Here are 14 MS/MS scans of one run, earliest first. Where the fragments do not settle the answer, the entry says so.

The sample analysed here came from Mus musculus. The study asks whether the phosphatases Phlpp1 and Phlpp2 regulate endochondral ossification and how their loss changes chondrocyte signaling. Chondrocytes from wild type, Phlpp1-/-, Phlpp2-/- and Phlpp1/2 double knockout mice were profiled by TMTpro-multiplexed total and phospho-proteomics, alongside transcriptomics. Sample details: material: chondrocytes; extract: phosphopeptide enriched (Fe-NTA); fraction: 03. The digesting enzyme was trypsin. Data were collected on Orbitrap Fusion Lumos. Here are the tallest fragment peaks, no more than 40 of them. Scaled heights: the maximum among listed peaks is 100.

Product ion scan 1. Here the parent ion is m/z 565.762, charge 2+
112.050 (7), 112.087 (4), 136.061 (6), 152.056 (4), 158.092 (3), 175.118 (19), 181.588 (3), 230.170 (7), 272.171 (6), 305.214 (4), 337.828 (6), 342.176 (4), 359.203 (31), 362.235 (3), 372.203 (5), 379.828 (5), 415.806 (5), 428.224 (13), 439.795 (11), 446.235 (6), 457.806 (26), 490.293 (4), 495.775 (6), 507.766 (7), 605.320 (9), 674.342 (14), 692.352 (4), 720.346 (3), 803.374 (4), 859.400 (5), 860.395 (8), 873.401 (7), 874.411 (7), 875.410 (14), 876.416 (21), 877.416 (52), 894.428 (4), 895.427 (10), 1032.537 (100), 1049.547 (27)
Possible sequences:
- (+304.21)-GQDS(+79.97)PSR 99%
Peak identities:
112.050 7 none
112.087 4 immonium R-NH3
136.061 6 none
152.056 4 none
158.092 3 y1-NH3
175.118 19 y1
181.588 3 none
230.170 7 none
272.171 6 none
305.214 4 cleaved tag
337.828 6 none
342.176 4 y3-NH3
359.203 31 y3
362.235 3 b1
372.203 5 none
379.828 5 none
415.806 5 none
428.224 13 y4-H3PO4
439.795 11 none
446.235 6 none
457.806 26 none
490.293 4 b2
495.775 6 none
507.766 7 none
605.320 9 b3
674.342 14 b4-H3PO4
692.352 4 none
720.346 3 none
803.374 4 none
859.400 5 none
860.395 8 none
873.401 7 none
874.411 7 none
875.410 14 none
876.416 21 none
877.416 52 none
894.428 4 none
895.427 10 none
1032.537 100 none
1049.547 27 none

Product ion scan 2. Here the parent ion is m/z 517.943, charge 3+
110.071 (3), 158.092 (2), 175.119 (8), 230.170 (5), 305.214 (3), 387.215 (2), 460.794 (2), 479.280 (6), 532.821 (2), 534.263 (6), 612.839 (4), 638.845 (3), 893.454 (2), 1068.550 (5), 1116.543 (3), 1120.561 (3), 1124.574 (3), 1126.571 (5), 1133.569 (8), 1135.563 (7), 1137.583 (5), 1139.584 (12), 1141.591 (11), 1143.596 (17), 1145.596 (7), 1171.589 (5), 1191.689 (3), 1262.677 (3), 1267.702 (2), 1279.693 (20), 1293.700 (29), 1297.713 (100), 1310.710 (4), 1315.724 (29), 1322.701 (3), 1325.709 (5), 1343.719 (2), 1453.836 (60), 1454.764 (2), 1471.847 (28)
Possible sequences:
- (+304.21)-NK(+304.21)S(+79.97)SGQSR 90%
Peak identities:
110.071 3 none
158.092 2 y1-NH3
175.119 8 y1
230.170 5 none
305.214 3 cleaved tag
387.215 2 none
460.794 2 b3-H3PO4++
479.280 6 none
532.821 2 b5-H3PO4++
534.263 6 y5
612.839 4 none
638.845 3 none
893.454 2 none
1068.550 5 none
1116.543 3 y7-NH3
1120.561 3 none
1124.574 3 none
1126.571 5 none
1133.569 8 y7
1135.563 7 none
1137.583 5 none
1139.584 12 none
1141.591 11 none
1143.596 17 none
1145.596 7 b5-NH3
1171.589 5 none
1191.689 3 none
1262.677 3 none
1267.702 2 none
1279.693 20 none
1293.700 29 none
1297.713 100 none
1310.710 4 none
1315.724 29 none
1322.701 3 none
1325.709 5 none
1343.719 2 none
1453.836 60 none
1454.764 2 none
1471.847 28 none

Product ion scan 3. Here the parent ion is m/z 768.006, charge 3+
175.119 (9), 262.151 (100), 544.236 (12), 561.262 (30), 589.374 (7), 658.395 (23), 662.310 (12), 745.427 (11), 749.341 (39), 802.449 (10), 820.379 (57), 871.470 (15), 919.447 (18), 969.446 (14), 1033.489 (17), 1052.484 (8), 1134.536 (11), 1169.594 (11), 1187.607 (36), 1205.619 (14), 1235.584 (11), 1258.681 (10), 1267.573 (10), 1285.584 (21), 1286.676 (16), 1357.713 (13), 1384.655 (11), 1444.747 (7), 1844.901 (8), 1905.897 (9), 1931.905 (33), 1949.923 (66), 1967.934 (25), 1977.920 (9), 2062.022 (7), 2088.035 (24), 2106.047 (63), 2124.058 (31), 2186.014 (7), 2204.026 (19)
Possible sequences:
- (+304.21)-RQS(+79.97)SGS(+79.97)TTNVASTPSDSR 50%
- (+304.21)-RQSS(+79.97)GS(+79.97)TTNVASTPSDSR 50%
Same sequence; the site is what is uncertain.
Peak identities (top candidate):
175.119 9 y1
262.151 100 y2
544.236 12 y5-NH3
561.262 30 y5
589.374 7 b2
658.395 23 b3-H3PO4
662.310 12 y6
745.427 11 b4-H3PO4
749.341 39 y7
802.449 10 b5-H3PO4
820.379 57 y8
871.470 15 none
919.447 18 y9
969.446 14 b6-H3PO4
1033.489 17 y10
1052.484 8 none
1134.536 11 y11
1169.594 11 none
1187.607 36 none
1205.619 14 none
1235.584 11 y12
1258.681 10 none
1267.573 10 none
1285.584 21 b9-H3PO4
1286.676 16 none
1357.713 13 none
1384.655 11 b10-H3PO4
1444.747 7 none
1844.901 8 none
1905.897 9 none
1931.905 33 none
1949.923 66 none
1967.934 25 none
1977.920 9 none
2062.022 7 none
2088.035 24 none
2106.047 63 none
2124.058 31 none
2186.014 7 none
2204.026 19 none

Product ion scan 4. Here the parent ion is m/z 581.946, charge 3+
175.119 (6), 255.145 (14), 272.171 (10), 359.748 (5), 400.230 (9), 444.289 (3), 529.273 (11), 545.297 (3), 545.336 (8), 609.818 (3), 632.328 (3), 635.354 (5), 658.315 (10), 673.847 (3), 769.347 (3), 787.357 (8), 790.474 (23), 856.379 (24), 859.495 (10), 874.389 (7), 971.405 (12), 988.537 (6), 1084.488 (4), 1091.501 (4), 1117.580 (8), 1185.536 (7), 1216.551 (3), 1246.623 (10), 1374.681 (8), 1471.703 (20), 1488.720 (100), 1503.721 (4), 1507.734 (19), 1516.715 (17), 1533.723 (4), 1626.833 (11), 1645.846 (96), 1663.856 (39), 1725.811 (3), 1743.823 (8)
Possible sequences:
- (+304.21)-RTLDS(+79.97)EEEQPR 99%
Peak identities:
175.119 6 y1
255.145 14 y2-NH3
272.171 10 y2
359.748 5 none
400.230 9 y3
444.289 3 none
529.273 11 y4
545.297 3 none
545.336 8 b2-NH3
609.818 3 none
632.328 3 none
635.354 5 none
658.315 10 y5
673.847 3 none
769.347 3 y6-H2O
787.357 8 y6
790.474 23 b4
856.379 24 y7-H3PO4
859.495 10 b5-H3PO4
874.389 7 none
971.405 12 y8-H3PO4
988.537 6 b6-H3PO4
1084.488 4 y9-H3PO4
1091.501 4 none
1117.580 8 b7-H3PO4
1185.536 7 y10-H3PO4
1216.551 3 none
1246.623 10 b8-H3PO4
1374.681 8 b9-H3PO4
1471.703 20 none
1488.720 100 none
1503.721 4 none
1507.734 19 none
1516.715 17 none
1533.723 4 none
1626.833 11 none
1645.846 96 none
1663.856 39 none
1725.811 3 none
1743.823 8 precursor

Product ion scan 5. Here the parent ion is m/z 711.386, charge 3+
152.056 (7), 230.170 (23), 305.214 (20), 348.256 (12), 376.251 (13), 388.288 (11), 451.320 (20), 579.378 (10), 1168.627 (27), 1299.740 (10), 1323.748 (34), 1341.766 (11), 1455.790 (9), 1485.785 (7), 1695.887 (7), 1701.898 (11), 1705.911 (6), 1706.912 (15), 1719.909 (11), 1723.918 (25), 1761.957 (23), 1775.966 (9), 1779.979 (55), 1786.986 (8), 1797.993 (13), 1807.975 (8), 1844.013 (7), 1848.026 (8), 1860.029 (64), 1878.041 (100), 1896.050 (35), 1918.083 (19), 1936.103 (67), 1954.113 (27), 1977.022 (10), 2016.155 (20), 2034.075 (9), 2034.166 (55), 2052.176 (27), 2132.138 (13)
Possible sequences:
- (+304.21)-ASTSK(+304.21)SESS(+79.97)QK(+304.21) 50%
- (+304.21)-ASTSK(+304.21)SES(+79.97)SQK(+304.21) 35%
Same sequence; the site is what is uncertain.
Peak identities (top candidate):
152.056 7 none
230.170 23 none
305.214 20 cleaved tag
348.256 12 a1
376.251 13 b1
388.288 11 none
451.320 20 y1
579.378 10 y2
1168.627 27 none
1299.740 10 b7
1323.748 34 none
1341.766 11 none
1455.790 9 b9-H3PO4
1485.785 7 none
1695.887 7 none
1701.898 11 none
1705.911 6 none
1706.912 15 none
1719.909 11 none
1723.918 25 none
1761.957 23 none
1775.966 9 none
1779.979 55 none
1786.986 8 none
1797.993 13 none
1807.975 8 none
1844.013 7 none
1848.026 8 none
1860.029 64 none
1878.041 100 none
1896.050 35 none
1918.083 19 none
1936.103 67 none
1954.113 27 none
1977.022 10 none
2016.155 20 none
2034.075 9 none
2034.166 55 none
2052.176 27 none
2132.138 13 precursor

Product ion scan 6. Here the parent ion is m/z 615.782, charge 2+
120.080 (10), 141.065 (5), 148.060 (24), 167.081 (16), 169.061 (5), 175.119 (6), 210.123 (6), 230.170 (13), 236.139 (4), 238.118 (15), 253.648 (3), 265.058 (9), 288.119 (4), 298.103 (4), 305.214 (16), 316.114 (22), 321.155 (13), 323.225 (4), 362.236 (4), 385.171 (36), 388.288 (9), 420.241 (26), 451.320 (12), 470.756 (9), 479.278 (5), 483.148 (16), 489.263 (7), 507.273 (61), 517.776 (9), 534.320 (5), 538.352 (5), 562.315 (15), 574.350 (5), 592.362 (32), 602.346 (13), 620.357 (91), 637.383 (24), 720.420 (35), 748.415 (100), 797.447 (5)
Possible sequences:
- (+304.21)-DSLQPS(+79.97)AE 99%
Peak identities:
120.080 10 none
141.065 5 none
148.060 24 y1
167.081 16 none
169.061 5 none
175.119 6 none
210.123 6 none
230.170 13 none
236.139 4 none
238.118 15 none
253.648 3 none
265.058 9 int PS(+79.97)
288.119 4 y3-H3PO4
298.103 4 none
305.214 16 cleaved tag
316.114 22 none
321.155 13 none
323.225 4 none
362.236 4 none
385.171 36 y4-H3PO4
388.288 9 none
420.241 26 b1
451.320 12 none
470.756 9 none
479.278 5 a2
483.148 16 y4
489.263 7 b2-H2O
507.273 61 b2
517.776 9 none
534.320 5 none
538.352 5 none
562.315 15 none
574.350 5 none
592.362 32 a3
602.346 13 b3-H2O
620.357 91 b3
637.383 24 none
720.420 35 a4
748.415 100 b4
797.447 5 none

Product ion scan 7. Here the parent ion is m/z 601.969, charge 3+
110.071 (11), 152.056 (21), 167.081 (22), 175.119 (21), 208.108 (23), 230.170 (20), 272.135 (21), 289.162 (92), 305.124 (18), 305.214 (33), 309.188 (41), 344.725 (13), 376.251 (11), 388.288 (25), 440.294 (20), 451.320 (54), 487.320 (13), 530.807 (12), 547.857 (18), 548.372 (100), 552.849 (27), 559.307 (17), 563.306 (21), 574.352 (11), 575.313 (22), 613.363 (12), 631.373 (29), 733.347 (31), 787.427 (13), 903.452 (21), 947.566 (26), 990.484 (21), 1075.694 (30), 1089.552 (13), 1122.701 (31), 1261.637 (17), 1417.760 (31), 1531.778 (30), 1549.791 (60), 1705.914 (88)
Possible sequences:
- (+304.21)-RSS(+79.97)VSGISLEDNR 80%
- (+304.21)-RS(+79.97)SVSGISLEDNR 15%
Same sequence; the site is what is uncertain.
Peak identities (top candidate):
110.071 11 none
152.056 21 none
167.081 22 none
175.119 21 y1
208.108 23 none
230.170 20 none
272.135 21 y2-NH3
289.162 92 y2
305.124 18 none
305.214 33 cleaved tag
309.188 41 b3-H3PO4++
344.725 13 none
376.251 11 none
388.288 25 none
440.294 20 none
451.320 54 none
487.320 13 none
530.807 12 b8-H3PO4++
547.857 18 none
548.372 100 none
552.849 27 none
559.307 17 none
563.306 21 none
574.352 11 none
575.313 22 none
613.363 12 none
631.373 29 none
733.347 31 y6
787.427 13 none
903.452 21 y8
947.566 26 none
990.484 21 y9
1075.694 30 none
1089.552 13 y10
1122.701 31 none
1261.637 17 none
1417.760 31 b11-H3PO4
1531.778 30 none
1549.791 60 none
1705.914 88 none

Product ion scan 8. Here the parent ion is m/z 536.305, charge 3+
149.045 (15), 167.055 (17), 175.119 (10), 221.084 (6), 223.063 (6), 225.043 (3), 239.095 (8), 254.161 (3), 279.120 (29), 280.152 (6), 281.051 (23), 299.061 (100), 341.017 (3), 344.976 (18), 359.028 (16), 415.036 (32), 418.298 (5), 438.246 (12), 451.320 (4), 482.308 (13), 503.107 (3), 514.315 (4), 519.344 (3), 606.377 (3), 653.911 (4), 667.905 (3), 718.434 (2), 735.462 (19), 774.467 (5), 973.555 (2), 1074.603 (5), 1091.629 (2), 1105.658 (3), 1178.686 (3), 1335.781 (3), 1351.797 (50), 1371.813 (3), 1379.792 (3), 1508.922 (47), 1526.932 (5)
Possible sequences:
- (+304.21)-ITSVS(+79.97)PRPPIR 90%
Peak identities:
149.045 15 none
167.055 17 none
175.119 10 y1
221.084 6 none
223.063 6 none
225.043 3 none
239.095 8 none
254.161 3 none
279.120 29 none
280.152 6 none
281.051 23 none
299.061 100 none
341.017 3 none
344.976 18 none
359.028 16 none
415.036 32 none
418.298 5 b1
438.246 12 none
451.320 4 none
482.308 13 y4
503.107 3 none
514.315 4 b7-H3PO4++
519.344 3 b2
606.377 3 b3
653.911 4 none
667.905 3 b10-H3PO4++
718.434 2 y6-NH3
735.462 19 y6
774.467 5 b5-H3PO4
973.555 2 none
1074.603 5 none
1091.629 2 y10-H3PO4
1105.658 3 none
1178.686 3 none
1335.781 3 none
1351.797 50 none
1371.813 3 none
1379.792 3 none
1508.922 47 none
1526.932 5 none

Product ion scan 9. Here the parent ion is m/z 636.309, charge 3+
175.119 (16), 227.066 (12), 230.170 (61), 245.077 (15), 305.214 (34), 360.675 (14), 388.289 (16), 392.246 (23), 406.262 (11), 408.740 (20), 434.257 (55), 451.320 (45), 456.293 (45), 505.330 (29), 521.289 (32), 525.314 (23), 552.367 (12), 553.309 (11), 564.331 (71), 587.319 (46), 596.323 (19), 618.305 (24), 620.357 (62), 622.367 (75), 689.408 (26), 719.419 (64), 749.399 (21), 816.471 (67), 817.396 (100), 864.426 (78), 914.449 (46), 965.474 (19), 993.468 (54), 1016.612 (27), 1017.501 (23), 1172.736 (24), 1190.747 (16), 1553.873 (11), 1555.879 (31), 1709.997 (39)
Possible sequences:
- (+304.21)-SLDEDEPPPS(+79.97)PLAR 99%
Peak identities:
175.119 16 y1
227.066 12 int DE-H2O
230.170 61 none
245.077 15 int DE
305.214 34 cleaved tag
360.675 14 y6++
388.289 16 none
392.246 23 b1
406.262 11 none
408.740 20 y8-H3PO4++
434.257 55 none
451.320 45 none
456.293 45 y4
505.330 29 b2
521.289 32 none
525.314 23 y5-H3PO4
552.367 12 none
553.309 11 none
564.331 71 none
587.319 46 none
596.323 19 none
618.305 24 none
620.357 62 b3
622.367 75 y6-H3PO4
689.408 26 none
719.419 64 y7-H3PO4
749.399 21 b4
816.471 67 y8-H3PO4
817.396 100 y7
864.426 78 b5
914.449 46 y8
965.474 19 a6
993.468 54 b6
1016.612 27 none
1017.501 23 none
1172.736 24 none
1190.747 16 none
1553.873 11 none
1555.879 31 none
1709.997 39 none

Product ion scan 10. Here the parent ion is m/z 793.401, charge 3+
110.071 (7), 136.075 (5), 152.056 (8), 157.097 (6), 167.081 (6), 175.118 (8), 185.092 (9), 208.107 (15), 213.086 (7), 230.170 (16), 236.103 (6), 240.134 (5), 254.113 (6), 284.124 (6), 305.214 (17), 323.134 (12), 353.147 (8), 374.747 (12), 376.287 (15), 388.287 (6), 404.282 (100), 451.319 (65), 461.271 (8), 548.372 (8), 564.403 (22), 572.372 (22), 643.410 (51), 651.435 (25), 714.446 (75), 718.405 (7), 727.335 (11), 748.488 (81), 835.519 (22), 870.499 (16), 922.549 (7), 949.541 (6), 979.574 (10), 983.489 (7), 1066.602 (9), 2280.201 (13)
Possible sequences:
- (+304.21)-VPAAASS(+79.97)PSC(+57.02)SGSSPSLK(+304.21) 85%
- (+304.21)-VPAAAS(+79.97)SPSC(+57.02)SGSSPSLK(+304.21) 10%
Same sequence; the site is what is uncertain.
Peak identities (top candidate):
110.071 7 none
136.075 5 none
152.056 8 none
157.097 6 int PS-CO
167.081 6 int PS-H2O
175.118 8 none
185.092 9 int PS
208.107 15 none
213.086 7 none
230.170 16 none
236.103 6 none
240.134 5 int PAA
254.113 6 none
284.124 6 none
305.214 17 cleaved tag
323.134 12 none
353.147 8 none
374.747 12 y4++
376.287 15 a1
388.287 6 none
404.282 100 b1
451.319 65 y1
461.271 8 none
548.372 8 none
564.403 22 y2
572.372 22 b3
643.410 51 b4
651.435 25 y3
714.446 75 b5
718.405 7 none
727.335 11 none
748.488 81 y4
835.519 22 y5
870.499 16 b7-H3PO4
922.549 7 y6
949.541 6 none
979.574 10 y7
983.489 7 none
1066.602 9 y8
2280.201 13 none

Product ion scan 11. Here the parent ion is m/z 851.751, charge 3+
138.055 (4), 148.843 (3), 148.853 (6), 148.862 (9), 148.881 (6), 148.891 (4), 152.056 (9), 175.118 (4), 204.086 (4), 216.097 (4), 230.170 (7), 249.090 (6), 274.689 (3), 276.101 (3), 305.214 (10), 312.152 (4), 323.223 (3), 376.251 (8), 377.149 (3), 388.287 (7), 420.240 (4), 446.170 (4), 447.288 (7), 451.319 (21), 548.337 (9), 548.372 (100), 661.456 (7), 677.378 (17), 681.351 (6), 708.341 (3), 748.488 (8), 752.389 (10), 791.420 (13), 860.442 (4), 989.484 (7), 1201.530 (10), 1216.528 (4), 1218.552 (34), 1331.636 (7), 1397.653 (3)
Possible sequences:
- (+304.21)-AATENS(+79.97)ENDITM(+15.99)QSLPK(+304.21) 99%
Peak identities:
138.055 4 none
148.843 3 none
148.853 6 none
148.862 9 none
148.881 6 none
148.891 4 none
152.056 9 none
175.118 4 none
204.086 4 none
216.097 4 int QS
230.170 7 none
249.090 6 int TM(+15.99)
274.689 3 y2++
276.101 3 int M(+15.99)Q
305.214 10 cleaved tag
312.152 4 none
323.223 3 none
376.251 8 b1
377.149 3 int TM(+15.99)Q
388.287 7 none
420.240 4 none
446.170 4 none
447.288 7 b2
451.319 21 y1
548.337 9 b3
548.372 100 y2
661.456 7 y3
677.378 17 b4
681.351 6 none
708.341 3 none
748.488 8 y4
752.389 10 none
791.420 13 b5
860.442 4 b6-H3PO4
989.484 7 b7-H3PO4
1201.530 10 none
1216.528 4 none
1218.552 34 b9-H3PO4
1331.636 7 b10-H3PO4
1397.653 3 none

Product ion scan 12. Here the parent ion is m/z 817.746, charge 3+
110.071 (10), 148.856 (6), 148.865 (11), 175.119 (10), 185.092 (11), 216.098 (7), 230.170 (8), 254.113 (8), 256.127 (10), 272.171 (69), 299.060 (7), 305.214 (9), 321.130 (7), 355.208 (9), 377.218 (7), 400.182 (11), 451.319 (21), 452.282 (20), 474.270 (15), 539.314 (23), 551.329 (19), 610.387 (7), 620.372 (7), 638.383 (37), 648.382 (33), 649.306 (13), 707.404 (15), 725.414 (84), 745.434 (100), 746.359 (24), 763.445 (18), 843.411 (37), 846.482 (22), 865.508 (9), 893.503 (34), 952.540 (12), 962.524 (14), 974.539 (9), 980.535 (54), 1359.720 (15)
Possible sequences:
- (+304.21)-FSVSPASPSSQQTPPPVT(+79.97)PR 99%
Peak identities:
110.071 10 none
148.856 6 none
148.865 11 none
175.119 10 y1
185.092 11 int SP
216.098 7 int SQ
230.170 8 none
254.113 8 none
256.127 10 int SPA
272.171 69 y2
299.060 7 none
305.214 9 cleaved tag
321.130 7 none
355.208 9 y3-H3PO4
377.218 7 none
400.182 11 int PSSQ
451.319 21 none
452.282 20 b1
474.270 15 none
539.314 23 b2
551.329 19 y5-H3PO4
610.387 7 a3
620.372 7 b3-H2O
638.383 37 b3
648.382 33 y6-H3PO4
649.306 13 y5
707.404 15 b4-H2O
725.414 84 b4
745.434 100 y7-H3PO4
746.359 24 y6
763.445 18 none
843.411 37 y7
846.482 22 y8-H3PO4
865.508 9 a6
893.503 34 b6
952.540 12 a7
962.524 14 b7-H2O
974.539 9 y9-H3PO4
980.535 54 b7
1359.720 15 none

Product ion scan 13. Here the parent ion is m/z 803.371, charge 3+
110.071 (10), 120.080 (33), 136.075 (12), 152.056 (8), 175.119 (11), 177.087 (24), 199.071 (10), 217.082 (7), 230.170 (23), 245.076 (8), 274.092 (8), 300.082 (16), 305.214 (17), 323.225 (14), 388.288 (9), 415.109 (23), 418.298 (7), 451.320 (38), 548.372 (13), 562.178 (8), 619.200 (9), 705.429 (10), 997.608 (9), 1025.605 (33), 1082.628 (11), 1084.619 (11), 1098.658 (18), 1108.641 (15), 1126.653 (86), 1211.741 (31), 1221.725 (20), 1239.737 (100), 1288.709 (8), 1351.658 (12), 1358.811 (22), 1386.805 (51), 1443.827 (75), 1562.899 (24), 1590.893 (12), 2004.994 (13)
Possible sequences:
- (+304.21)-K(+304.21)C(+57.02)QTLFGFDS(+79.97)DDESA 98%
Peak identities:
110.071 10 none
120.080 33 immonium F
136.075 12 none
152.056 8 none
175.119 11 none
177.087 24 y2
199.071 10 int ES-H2O
217.082 7 int ES
230.170 23 none
245.076 8 int DE
274.092 8 none
300.082 16 none
305.214 17 cleaved tag
323.225 14 none
388.288 9 none
415.109 23 none
418.298 7 none
451.320 38 none
548.372 13 none
562.178 8 none
619.200 9 none
705.429 10 none
997.608 9 a3
1025.605 33 b3
1082.628 11 none
1084.619 11 none
1098.658 18 a4
1108.641 15 b4-H2O
1126.653 86 b4
1211.741 31 a5
1221.725 20 b5-H2O
1239.737 100 b5
1288.709 8 none
1351.658 12 none
1358.811 22 a6
1386.805 51 b6
1443.827 75 b7
1562.899 24 a8
1590.893 12 b8
2004.994 13 b12-H3PO4

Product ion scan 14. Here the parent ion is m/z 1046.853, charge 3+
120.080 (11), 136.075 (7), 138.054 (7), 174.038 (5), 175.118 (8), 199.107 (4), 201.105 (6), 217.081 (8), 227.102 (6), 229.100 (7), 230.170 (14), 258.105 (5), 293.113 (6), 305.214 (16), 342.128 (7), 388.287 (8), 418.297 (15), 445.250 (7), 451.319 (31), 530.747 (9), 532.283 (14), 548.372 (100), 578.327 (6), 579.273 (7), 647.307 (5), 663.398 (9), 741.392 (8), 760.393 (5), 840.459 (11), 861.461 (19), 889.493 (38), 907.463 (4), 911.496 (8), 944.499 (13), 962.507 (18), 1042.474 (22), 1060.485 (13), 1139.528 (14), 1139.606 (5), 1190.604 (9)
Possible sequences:
- (+304.21)-LSS(+79.97)TADTPMLAGVSEYELPEDPK(+304.21) 40%
- (+304.21)-LS(+79.97)STADTPMLAGVSEYELPEDPK(+304.21) 25%
- (+304.21)-LSST(+79.97)ADTPMLAGVSEYELPEDPK(+304.21) 25%
Same sequence; the site is what is uncertain.
Peak identities (top candidate):
120.080 11 none
136.075 7 immonium Y
138.054 7 none
174.038 5 none
175.118 8 none
199.107 4 int TP
201.105 6 int PM-CO
217.081 8 int DT
227.102 6 int PE
229.100 7 int PM
230.170 14 none
258.105 5 none
293.113 6 int EY
305.214 16 cleaved tag
342.128 7 int PED
388.287 8 none
418.297 15 b1
445.250 7 y5++
451.319 31 y1
530.747 9 none
532.283 14 none
548.372 100 y2
578.327 6 none
579.273 7 none
647.307 5 none
663.398 9 y3
741.392 8 none
760.393 5 none
840.459 11 none
861.461 19 b6-H3PO4
889.493 38 y5
907.463 4 none
911.496 8 none
944.499 13 none
962.507 18 b7-H3PO4
1042.474 22 b7-H2O
1060.485 13 b7
1139.528 14 b8-H2O
1139.606 5 none
1190.604 9 b9-H3PO4